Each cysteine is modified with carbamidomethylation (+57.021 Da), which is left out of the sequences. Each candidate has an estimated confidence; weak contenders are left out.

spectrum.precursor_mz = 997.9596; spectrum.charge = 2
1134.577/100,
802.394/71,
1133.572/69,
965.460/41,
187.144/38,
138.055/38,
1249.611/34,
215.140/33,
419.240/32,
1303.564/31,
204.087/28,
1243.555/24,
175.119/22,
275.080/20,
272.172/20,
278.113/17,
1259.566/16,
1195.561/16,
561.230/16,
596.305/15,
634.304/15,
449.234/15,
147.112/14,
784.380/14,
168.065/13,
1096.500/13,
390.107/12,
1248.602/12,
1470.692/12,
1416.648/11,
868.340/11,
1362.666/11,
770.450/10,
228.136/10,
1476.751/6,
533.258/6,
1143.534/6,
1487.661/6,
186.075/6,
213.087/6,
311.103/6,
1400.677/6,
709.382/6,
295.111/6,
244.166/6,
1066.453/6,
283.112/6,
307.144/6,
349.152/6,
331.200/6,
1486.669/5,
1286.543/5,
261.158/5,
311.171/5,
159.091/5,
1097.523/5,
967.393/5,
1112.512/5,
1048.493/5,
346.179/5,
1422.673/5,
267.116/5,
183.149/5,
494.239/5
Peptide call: TIMYGGIFM(ox)YPATSDSPK (confidence 0.65) or TIM(ox)YGGIFMYPATSDSPK (confidence 0.25)
The site of the modification is ambiguous.
Matched peaks for the first candidate:
y1 147.112
a2 187.144
b2 215.140
int(GGI) 228.136
y2 244.166
int(YGG) 278.113
y3 331.200
b3 346.179
y5 533.258
y6 634.304
y8-H2O 784.380
y8 802.394
y9 965.460
y10-CH4SO 1048.493
y10 1112.512
y11-CH4SO 1195.561
y11 1259.566
y14 1486.669
y14 M+1 1487.661
Further peaks fit a co-eluting peptide: NCDQNIDPNFQLDFPR [z=2] - y1 175.119, y2 272.172, b2 275.080, b3 390.107, y3 419.240, y9 1133.572, y10 1248.602

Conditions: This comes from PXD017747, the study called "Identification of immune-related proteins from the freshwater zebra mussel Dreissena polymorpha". Species sampled: Dreissena polymorpha. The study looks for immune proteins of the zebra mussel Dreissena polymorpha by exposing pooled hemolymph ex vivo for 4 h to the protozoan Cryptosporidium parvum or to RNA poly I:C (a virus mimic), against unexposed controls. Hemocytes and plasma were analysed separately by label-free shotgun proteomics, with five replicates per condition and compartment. Cleavage enzyme: trypsin. The mass spectrometer used for acquisition was Q Exactive HF.